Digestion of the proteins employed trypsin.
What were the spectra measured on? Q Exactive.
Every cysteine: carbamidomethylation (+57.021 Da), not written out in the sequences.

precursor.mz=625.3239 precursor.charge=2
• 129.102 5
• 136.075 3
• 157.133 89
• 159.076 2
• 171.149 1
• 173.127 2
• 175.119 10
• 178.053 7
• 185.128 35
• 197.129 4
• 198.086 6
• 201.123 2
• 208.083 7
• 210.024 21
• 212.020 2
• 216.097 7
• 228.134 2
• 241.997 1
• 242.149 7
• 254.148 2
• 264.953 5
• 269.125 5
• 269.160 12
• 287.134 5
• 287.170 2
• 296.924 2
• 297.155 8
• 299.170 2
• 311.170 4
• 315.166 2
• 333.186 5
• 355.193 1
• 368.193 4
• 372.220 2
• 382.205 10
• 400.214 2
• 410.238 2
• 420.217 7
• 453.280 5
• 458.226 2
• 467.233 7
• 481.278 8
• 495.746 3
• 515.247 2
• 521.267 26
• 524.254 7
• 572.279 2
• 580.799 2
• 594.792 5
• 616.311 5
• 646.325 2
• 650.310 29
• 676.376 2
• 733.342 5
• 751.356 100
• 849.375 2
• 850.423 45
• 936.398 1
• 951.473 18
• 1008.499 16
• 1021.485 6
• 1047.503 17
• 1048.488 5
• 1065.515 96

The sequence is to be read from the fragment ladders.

Precursor (2+) at m/z 625.3239: neutral mass 1248.633 Da.

y ions in order from the C-terminus, measured from water plus a proton (19.018):
y1 175.119: +156.101 = R
y3 333.186: +158.067 = a gap that fits A + S, or G + T (order open)
y4 420.217: +87.031 = S
y5 521.267: +101.050 = T
y6 650.310: +129.043 = E
y7 751.356: +101.046 = T
y8 850.423: +99.067 = V
y9 951.473: +101.050 = T
y10 1008.499: +57.026 = G
y11 1065.515: +57.016 = G
From the last y ion to the intact peptide (MH+): 184.13 = a gap that fits A + L/I (order open)

b ladder, starting at 1.007 for a proton, read from the N-terminus:
b2 185.128: +184.121 = a gap that fits A + L/I (order open)
b3 242.149: +57.021 = G
b4 299.170: +57.021 = G
b5 400.214: +101.044 = T

So far the sequence reads <184.121>GGTVTETS<158.067>R, with masses in place of the unread parts.

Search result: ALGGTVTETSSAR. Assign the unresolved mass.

AL weighs 184.121, for the gap of 184.121.
SA weighs 158.069, for the gap of 158.067.
Whole peptide: calculated 1248.631 Da, measured 1248.633.

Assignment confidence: very strong
Annotation: 157.133 a2; 159.076 internal GT; 173.127 internal TV-CO; 175.119 y1; 185.128 b2; 198.086 internal GGT-H2O; 201.123 internal TV; 216.097 internal GGT; 228.134 internal LGG; 242.149 b3; 299.170 b4; 315.166 internal GGTV; 333.186 y3; 372.220 a5; 382.205 b5-H2O; 400.214 b5; 420.217 y4; 467.233 y9-H2O(2+); 481.278 b6-H2O; 495.746 y10-H2O(2+); 521.267 y5; 524.254 y11-H2O(2+); 580.799 y12-H2O(2+); 616.311 parent-H2O(2+); 650.310 y6; 733.342 y7-H2O; 751.356 y7; 850.423 y8; 951.473 y9; 1008.499 y10; 1047.503 y11-H2O; 1048.488 y11-NH3; 1065.515 y11